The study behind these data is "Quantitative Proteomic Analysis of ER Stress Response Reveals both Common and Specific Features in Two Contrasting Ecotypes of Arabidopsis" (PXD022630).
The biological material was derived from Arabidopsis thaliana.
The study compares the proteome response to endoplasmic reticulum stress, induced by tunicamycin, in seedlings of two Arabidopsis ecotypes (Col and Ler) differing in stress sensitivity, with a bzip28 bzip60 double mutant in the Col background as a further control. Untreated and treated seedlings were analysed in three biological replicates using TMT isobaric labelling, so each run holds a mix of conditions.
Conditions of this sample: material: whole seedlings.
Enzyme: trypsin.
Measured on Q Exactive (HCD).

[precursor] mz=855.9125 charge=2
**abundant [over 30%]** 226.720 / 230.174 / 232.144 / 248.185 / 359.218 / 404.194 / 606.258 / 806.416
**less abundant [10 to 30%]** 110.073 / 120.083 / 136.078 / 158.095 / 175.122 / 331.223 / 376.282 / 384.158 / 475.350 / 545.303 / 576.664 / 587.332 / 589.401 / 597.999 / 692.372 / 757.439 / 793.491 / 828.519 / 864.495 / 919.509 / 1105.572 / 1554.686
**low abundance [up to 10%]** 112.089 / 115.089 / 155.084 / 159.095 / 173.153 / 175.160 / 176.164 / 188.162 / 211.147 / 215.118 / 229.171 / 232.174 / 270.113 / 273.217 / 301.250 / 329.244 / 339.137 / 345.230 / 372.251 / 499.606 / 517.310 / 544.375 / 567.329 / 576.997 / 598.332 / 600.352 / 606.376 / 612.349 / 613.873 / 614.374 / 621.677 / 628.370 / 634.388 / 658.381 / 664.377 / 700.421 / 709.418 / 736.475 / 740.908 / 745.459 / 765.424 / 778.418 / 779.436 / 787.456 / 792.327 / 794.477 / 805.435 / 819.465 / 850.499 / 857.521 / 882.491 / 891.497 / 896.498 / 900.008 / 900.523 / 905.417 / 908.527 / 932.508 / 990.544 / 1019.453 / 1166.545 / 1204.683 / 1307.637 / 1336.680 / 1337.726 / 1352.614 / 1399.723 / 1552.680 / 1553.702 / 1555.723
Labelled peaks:
y1+ 175.122
y2+ 232.144
y4+ 404.194
y6+ 606.258
y8+ 792.327
y9+ 905.417
y10+ 1019.453
y11+ 1166.545
y12+ 1352.614
b1+ 359.218
b2+ 545.303
b3+ 692.372
b4+ 806.416
b5+ 919.509
b6+ 990.544
b7+ 1105.572
b9+ 1307.637
y1-NH3+ 158.095
y2-NH3+ 215.118
a1+ 331.223
a2+ 517.310
a3+ 664.377
a4+ 778.418
a5+ 891.497
imm(R-NH3) 112.089
imm(F) 120.083
imm(W) 159.095
cleaved tag 230.174
Best match: (+229.16)-EWFNIADSDGDGR
Probability correct: 99%
PTMs: a TMT 6/10/11-plex tag on the N-terminus
Chemical formula: C71[13C]4H108N19[15N]O26
Precursor mass error: +15.0 ppm
Matched intensity: 47%
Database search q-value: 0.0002